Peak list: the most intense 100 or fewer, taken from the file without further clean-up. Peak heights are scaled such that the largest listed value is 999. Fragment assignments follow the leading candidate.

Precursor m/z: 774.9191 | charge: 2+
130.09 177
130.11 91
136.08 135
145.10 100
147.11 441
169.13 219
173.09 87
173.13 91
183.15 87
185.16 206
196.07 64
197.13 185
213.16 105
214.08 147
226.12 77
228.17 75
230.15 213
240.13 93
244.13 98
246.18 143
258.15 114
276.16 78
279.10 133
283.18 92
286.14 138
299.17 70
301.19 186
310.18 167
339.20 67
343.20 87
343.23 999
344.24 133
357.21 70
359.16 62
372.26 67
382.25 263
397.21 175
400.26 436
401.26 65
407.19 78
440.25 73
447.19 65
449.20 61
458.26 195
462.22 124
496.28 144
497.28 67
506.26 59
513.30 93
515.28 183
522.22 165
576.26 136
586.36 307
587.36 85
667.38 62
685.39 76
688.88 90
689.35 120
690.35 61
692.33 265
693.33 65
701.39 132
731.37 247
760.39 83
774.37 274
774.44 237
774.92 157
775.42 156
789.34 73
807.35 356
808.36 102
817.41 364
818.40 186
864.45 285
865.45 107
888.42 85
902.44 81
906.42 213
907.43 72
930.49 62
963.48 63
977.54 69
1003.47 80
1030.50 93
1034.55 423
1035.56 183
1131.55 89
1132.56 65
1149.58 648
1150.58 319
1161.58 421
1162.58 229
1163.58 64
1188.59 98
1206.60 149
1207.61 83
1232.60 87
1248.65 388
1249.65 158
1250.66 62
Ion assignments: 147.11 (y1+), 246.18 (y2+), 343.23 (y3+), 458.26 (y4+), 586.36 (y5+), 701.39 (y6+), 864.45 (y7+), 977.54 (y8+), 1034.55 (y9+), 1149.58 (y10+), 1248.65 (y11+), 688.88 (y12++), 173.09 (b2+), 301.19 (b3+), 400.26 (b4+), 515.28 (b5+), 685.39 (b7+), 343.20 (b7++), 963.48 (b9+), 1206.60 (b11+), 130.09 (y1-NH3+), 228.17 (y2-H2O+), 440.25 (y4-H2O+), 283.18 (b3-H2O+), 382.25 (b4-H2O+), 667.38 (b7-H2O+), 1188.59 (b11-H2O+), 145.10 (a2+), 372.26 (a4+), 774.92 (precursor++), 169.13 (PV-CO internal), 197.13 (PV internal), 230.15 (TK internal), 244.13 (DK internal), 279.10 (YD internal), 286.14 (DGI internal), 359.16 (DKD internal), 407.19 (YDK internal), 449.20 (DGIY internal), 522.22 (YDKD internal), 136.08 (Imm-Y), 344.24 (y3+ M+1), 401.26 (b4+ M+1), 587.36 (y5+ M+1), 775.42 (precursor++ M+1), 865.45 (y7+ M+1), 1035.56 (y9+ M+1), 1150.58 (y10+ M+1), 1207.61 (b11+ M+1), 1249.65 (y11+ M+1), 1250.66 (y11+ M+2)
First choice: ATKVDGIYDKDPVK 0.99
Formula: C69H113N17O23
Calculated mass: 1547.8195 Da
Precursor mass error: +2.7 ppm
Cleavages seen: 12 of 13
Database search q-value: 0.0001

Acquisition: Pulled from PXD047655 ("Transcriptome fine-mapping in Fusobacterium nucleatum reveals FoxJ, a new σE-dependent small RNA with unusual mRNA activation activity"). The sample material stems from Fusobacterium nucleatum subsp. nucleatum ATCC 23726. Experimental condition: strain: ATCC 23726; material: cells; genome: NZ_CP028109.1. Enzyme used for proteolysis: trypsin. Instrument and fragmentation method: Orbitrap Fusion, HCD.